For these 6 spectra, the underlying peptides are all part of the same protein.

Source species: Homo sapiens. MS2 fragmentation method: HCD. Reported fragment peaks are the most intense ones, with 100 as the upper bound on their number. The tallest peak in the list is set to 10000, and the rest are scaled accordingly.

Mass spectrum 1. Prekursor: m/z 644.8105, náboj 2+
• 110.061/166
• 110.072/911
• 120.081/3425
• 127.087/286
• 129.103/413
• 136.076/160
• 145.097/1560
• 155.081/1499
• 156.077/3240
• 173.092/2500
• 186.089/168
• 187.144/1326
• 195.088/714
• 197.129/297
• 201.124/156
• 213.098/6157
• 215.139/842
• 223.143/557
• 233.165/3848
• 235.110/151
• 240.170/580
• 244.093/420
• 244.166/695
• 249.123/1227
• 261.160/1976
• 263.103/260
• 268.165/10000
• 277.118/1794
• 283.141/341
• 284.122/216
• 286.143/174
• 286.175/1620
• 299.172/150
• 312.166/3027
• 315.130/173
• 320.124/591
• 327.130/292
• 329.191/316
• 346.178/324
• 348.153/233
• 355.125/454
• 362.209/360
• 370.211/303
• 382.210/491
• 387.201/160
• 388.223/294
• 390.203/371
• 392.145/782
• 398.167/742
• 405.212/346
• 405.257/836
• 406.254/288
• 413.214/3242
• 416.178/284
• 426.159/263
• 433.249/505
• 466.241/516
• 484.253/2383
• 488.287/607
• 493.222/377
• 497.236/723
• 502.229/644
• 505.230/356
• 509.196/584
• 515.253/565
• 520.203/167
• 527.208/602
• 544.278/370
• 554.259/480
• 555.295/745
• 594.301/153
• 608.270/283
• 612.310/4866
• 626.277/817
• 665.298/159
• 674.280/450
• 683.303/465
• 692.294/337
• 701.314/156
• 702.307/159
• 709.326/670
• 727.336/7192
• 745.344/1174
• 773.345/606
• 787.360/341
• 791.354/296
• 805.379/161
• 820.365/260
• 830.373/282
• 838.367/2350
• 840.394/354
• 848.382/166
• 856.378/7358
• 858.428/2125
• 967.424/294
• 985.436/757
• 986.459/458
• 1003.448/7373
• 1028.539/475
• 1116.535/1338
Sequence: ATLFEDGAATVGH
Reliability: 99%
Not ruled out: n/a
Peak annotations:
110.07 imm H
120.08 imm F
145.10 a2
155.08 b2-H2O
156.08 y1
173.09 b2
187.14 int. TL-CO
195.09 y2-H2O
197.13 int. TL-H2O
201.12 int. TV
213.10 y2
215.14 int. TL
233.17 int. LF-CO
244.09 int. DGA
249.12 int. FE-CO
261.16 int. LF
268.17 b3-H2O
277.12 int. FE
286.18 b3
312.17 y3
315.13 int. DGAA
362.21 int. TLF
390.20 int. LFE
392.15 int. FED
413.21 y4
433.25 b4
466.24 y5-H2O
484.25 y5
493.22 y10-H2O++
502.23 y10++
505.23 int. LFED
544.28 b5-H2O
594.30 y7-H2O
612.31 y7
709.33 y8-H2O
727.34 y8
787.36 b8-H2O
805.38 b8
838.37 y9-H2O
856.38 y9
985.44 y10-H2O
1003.45 y10
1116.54 y11

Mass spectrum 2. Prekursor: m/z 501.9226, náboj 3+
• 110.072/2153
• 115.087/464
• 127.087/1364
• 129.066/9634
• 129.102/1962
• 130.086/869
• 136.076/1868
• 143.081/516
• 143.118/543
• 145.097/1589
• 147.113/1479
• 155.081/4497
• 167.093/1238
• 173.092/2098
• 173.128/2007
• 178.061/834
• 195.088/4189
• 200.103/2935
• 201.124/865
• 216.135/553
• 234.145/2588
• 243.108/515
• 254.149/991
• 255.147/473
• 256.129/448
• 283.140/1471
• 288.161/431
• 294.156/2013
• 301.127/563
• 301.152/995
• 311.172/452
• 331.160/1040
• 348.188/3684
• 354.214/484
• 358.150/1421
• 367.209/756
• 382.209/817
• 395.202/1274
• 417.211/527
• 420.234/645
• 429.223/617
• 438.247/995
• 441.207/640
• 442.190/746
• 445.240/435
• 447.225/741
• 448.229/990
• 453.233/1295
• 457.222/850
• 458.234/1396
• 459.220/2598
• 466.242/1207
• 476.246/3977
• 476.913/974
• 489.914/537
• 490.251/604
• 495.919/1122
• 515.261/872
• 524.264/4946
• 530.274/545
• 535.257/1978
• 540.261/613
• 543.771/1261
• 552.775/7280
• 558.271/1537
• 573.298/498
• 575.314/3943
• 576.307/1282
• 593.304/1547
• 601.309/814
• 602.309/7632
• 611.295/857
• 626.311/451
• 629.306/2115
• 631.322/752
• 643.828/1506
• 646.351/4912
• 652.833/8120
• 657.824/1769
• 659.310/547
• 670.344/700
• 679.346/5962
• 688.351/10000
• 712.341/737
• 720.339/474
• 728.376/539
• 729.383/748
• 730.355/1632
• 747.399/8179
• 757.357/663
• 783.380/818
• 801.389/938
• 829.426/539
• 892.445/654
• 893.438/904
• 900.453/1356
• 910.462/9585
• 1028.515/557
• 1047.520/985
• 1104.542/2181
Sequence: GAATVGHYTAVQNSK
Reliability: 99%
Not ruled out: n/a
Peak annotations:
110.07 imm H
115.09 int. AA-CO
129.07 b2
129.10 y1-H2O
130.09 y1-NH3
136.08 imm Y
143.08 int. AA
145.10 int. AT-CO
147.11 y1
155.08 int. AT-H2O
167.09 int. GH-CO
173.09 int. AT
173.13 int. TV-CO
195.09 int. GH
200.10 b3
201.12 int. TV
216.14 y2-H2O
234.15 y2
243.11 int. QN
283.14 b4-H2O
288.16 y5++
294.16 int. VGH
301.13 int. HY
301.15 b4
331.16 y3-NH3
348.19 y3
358.15 int. GHY
382.21 b5-H2O
395.20 int. TVGH
447.23 y8-NH3++
457.22 int. VGHY
458.23 y4-H2O
459.22 y4-NH3
476.25 y4
495.92 parent-H2O+++
515.26 y9-H2O++
524.26 y9++
543.77 y10-H2O++
552.78 y10++
575.31 y5
593.30 y11-H2O++
602.31 y11++
643.83 y12-H2O++
646.35 y6
652.83 y12++
679.35 y13-H2O++
688.35 y13++
729.38 y7-H2O
747.40 y7
757.36 b8
892.45 y8-H2O
893.44 y8-NH3
910.46 y8
1028.52 b11
1047.52 y9
1104.54 y10

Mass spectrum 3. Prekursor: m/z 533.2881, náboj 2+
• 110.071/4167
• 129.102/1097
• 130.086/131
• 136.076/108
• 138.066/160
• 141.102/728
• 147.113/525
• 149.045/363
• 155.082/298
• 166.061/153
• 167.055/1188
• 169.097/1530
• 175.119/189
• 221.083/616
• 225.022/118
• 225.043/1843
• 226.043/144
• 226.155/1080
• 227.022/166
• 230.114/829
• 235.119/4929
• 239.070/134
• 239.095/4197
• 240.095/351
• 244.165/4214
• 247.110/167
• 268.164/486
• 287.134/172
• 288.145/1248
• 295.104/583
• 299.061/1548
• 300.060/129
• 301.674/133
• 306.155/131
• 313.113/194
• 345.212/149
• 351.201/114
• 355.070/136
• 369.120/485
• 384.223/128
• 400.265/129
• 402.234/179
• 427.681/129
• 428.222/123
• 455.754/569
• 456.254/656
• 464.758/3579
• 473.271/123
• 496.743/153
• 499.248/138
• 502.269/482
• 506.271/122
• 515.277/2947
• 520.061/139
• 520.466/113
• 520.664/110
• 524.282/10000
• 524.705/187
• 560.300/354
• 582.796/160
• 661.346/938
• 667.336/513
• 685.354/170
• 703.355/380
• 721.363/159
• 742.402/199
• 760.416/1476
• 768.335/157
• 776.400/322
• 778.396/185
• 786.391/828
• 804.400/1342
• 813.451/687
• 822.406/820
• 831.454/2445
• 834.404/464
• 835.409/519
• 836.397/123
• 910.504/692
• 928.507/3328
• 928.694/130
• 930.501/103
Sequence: HPAVTSAGTPK
Reliability: 99%
Not ruled out: n/a
Peak annotations:
110.07 imm H
129.10 y1-H2O
130.09 y1-NH3
141.10 int. PA-CO
147.11 y1
169.10 int. PA
226.16 y2-H2O
230.11 int. AGT
235.12 b2
244.17 y2
268.16 int. PAV
288.15 b3-H2O
306.16 b3
345.21 y3
384.22 y4-H2O
402.23 y4
455.75 y10-H2O++
456.25 y10-H2O++ M+1
464.76 y10++
473.27 y5
506.27 b5
524.28 parent-H2O++
560.30 y6
661.35 y7
703.36 b8-H2O
721.36 b8
742.40 y8-H2O
760.42 y8
804.40 b9-H2O
813.45 y9-H2O
822.41 b9
831.45 y9
910.50 y10-H2O
928.51 y10

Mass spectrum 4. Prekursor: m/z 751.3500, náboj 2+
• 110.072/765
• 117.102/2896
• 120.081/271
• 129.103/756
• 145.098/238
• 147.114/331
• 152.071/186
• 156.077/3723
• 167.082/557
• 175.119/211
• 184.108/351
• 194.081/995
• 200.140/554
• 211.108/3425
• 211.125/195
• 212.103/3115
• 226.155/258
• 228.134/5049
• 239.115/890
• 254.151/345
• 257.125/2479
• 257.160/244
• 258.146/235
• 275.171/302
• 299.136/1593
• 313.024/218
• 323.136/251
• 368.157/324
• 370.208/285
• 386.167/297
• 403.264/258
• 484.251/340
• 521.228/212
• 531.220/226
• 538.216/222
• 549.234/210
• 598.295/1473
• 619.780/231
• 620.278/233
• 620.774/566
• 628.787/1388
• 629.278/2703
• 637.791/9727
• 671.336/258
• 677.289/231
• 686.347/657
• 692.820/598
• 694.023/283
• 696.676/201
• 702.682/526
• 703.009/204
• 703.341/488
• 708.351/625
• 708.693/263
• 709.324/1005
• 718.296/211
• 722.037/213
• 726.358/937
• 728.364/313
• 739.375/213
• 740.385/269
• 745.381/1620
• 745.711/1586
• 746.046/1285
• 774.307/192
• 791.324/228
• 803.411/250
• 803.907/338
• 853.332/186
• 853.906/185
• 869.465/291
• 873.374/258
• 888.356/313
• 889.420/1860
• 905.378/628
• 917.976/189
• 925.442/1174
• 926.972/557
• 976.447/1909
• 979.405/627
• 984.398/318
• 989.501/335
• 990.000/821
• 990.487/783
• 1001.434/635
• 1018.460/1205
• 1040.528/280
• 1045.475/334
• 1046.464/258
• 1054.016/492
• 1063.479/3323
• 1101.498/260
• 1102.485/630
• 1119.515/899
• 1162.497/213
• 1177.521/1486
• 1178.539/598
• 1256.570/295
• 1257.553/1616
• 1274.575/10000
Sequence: VQPNSSYQNNITH
Reliability: 90%
Not ruled out: n/a
Peak annotations:
110.07 imm H
156.08 y1
184.11 int. PN-CO
200.14 a2
211.11 b2-NH3
212.10 int. PN
228.13 b2
239.12 y2-H2O
257.13 y2
299.14 int. PNS
370.21 y3
386.17 int. PNSS
484.25 y4
549.23 int. PNSSY
598.30 y5
628.79 y11-H2O++
629.28 y11-NH3++
637.79 y11++
677.29 int. PNSSYQ
692.82 y12-H2O++
709.32 y6-NH3
726.36 y6
889.42 y7
976.45 y8
1001.43 b9-NH3
1018.46 b9
1045.48 y9-H2O
1063.48 y9
1177.52 y10
1256.57 y11-H2O
1257.55 y11-NH3
1274.58 y11

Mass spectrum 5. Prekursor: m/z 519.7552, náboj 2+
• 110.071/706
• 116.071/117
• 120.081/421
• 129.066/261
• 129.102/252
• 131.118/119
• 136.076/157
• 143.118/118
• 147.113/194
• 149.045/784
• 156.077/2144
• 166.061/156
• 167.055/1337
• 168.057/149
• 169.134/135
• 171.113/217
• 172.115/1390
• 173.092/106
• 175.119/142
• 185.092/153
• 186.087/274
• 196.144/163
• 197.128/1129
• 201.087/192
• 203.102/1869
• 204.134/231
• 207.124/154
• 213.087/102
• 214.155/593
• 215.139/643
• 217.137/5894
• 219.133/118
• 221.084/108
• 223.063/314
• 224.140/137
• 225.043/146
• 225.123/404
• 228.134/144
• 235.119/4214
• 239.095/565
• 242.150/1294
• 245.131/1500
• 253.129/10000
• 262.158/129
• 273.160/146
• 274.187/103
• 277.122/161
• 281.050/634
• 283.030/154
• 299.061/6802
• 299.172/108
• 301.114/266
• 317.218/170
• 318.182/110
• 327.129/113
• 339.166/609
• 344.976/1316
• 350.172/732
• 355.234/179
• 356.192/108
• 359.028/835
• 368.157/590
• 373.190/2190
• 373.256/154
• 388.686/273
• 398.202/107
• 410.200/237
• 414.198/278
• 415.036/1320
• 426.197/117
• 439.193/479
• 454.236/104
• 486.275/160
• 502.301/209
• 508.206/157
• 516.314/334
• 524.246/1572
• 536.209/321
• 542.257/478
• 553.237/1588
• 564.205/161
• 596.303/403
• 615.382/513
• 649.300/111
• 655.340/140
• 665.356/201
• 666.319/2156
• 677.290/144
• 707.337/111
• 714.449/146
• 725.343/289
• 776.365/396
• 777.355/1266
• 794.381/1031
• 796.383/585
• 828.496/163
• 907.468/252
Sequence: MLQINADPH
Reliability: 99%
Not ruled out: n/a
Peak annotations:
110.07 imm H
156.08 y1
185.09 int. DP-CO
186.09 int. NA
213.09 int. DP
214.16 int. LQ-CO
217.14 a2
228.13 int. IN
235.12 y2-H2O
242.15 int. LQ
245.13 b2
253.13 y2
277.12 y5++
299.17 int. INA
301.11 int. NAD
355.23 int. LQI
356.19 int. QIN
368.16 y3
373.19 b3
388.69 y7-H2O++
414.20 int. INAD
439.19 y4
454.24 y8++
486.28 b4
536.21 y5-NH3
553.24 y5
649.30 y6-NH3
666.32 y6
776.37 y7-H2O
777.36 y7-NH3
794.38 y7
907.47 y8

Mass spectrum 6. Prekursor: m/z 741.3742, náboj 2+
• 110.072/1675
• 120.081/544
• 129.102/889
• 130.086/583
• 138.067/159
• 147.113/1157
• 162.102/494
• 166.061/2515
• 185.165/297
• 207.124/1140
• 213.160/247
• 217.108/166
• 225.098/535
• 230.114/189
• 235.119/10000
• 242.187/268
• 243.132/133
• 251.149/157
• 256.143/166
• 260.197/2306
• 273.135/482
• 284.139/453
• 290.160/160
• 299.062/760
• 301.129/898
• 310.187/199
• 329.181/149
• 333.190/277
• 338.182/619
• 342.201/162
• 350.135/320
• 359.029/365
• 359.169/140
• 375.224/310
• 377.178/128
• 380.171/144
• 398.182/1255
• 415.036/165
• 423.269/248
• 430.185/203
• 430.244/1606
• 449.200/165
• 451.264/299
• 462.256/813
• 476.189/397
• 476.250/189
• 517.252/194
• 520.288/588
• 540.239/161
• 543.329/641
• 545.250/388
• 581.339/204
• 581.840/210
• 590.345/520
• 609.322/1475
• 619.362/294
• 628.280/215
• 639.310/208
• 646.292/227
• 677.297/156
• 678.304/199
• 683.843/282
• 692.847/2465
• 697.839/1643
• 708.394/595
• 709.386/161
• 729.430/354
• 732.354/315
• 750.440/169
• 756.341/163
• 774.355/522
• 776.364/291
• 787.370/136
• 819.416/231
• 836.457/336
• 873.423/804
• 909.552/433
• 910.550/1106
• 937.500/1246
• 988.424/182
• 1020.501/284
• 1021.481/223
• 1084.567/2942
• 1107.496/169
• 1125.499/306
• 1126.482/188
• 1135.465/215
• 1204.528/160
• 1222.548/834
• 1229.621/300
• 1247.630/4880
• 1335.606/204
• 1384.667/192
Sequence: PHYFTQVFSDLK
Reliability: 99%
Not ruled out: n/a
Peak annotations:
110.07 imm H
120.08 imm F
129.10 y1-H2O
130.09 y1-NH3
147.11 y1
207.12 a2
217.11 b2-H2O
230.11 int. TQ
235.12 b2
242.19 y2-H2O
260.20 y2
273.14 int. HY-CO
301.13 int. HY
329.18 int. TQV
350.14 int. FSD
375.22 y3
380.17 b3-H2O
398.18 b3
449.20 int. VFSD
462.26 y4
476.25 int. FTQV
517.25 a4
545.25 b4
609.32 y5
646.29 b5
683.84 y11-H2O++
692.85 y11++
708.39 y6
756.34 b6-H2O
774.36 b6
819.42 y7-NH3
836.46 y7
873.42 b7
937.50 y8
1020.50 b8
1084.57 y9
1222.55 b10
1229.62 y10-H2O
1247.63 y10

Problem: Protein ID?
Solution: Cyclin-dependent kinase 5 activator 1 (CDK5R1, Q15078).

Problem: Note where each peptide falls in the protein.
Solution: ATLFEDGAATVGH (14-26), GAATVGHYTAVQNSK (20-34), VQPNSSYQNNITH (68-80), HPAVTSAGTPK (130-140), MLQINADPH (272-280), PHYFTQVFSDLK (279-290).

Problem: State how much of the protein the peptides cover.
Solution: They account for 64 of the protein's 307 residues (21%).